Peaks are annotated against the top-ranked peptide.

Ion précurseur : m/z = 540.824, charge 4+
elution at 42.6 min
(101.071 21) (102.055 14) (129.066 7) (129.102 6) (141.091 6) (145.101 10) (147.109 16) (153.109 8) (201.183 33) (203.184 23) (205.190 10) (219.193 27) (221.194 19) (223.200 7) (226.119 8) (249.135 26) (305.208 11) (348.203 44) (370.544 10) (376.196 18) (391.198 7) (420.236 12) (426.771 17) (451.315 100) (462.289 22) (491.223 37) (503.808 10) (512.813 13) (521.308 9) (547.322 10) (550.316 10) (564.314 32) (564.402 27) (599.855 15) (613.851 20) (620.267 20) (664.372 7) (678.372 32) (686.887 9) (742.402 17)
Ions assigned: 451.32 -> y1+ +K(itraq8); 564.40 -> y2+ +L; 420.24 -> b1+ +(itraq8)-D; 426.77 -> b2++ +K(itraq8); 462.29 -> b3++ +A; 512.81 -> b4++ +T; 564.31 -> b5++ +C; 613.85 -> b6++ +V; 678.37 -> b7++ +E; 742.40 -> b8++ +Q; 503.81 -> b4-H2O++; 101.07 -> Q immonium; 102.06 -> E immonium; 305.21 -> tag ion
Ranked matches: {"(itraq8)-DK(itraq8)ATCVEQILK(itraq8)": 0.99}
PTMs: an iTRAQ 8-plex tag on the N-terminus, an iTRAQ 8-plex tag on K2 and an iTRAQ 8-plex tag on K11
Molecular formula: C74[13C]21H166N23[15N]3O27S
Calculated monoisotopic mass: 2159.2752 Da
Bond coverage: 10 of 10
Order not shown by the fragments: none

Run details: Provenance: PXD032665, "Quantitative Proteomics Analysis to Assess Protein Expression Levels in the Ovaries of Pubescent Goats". Organism(s): Capra hircus. Sample conditions: strain: Anhui white goat; material: ovary; itraq mix: prepubertal and pubertal ovaries. Enzyme: trypsin. Recorded on Q Exactive HF.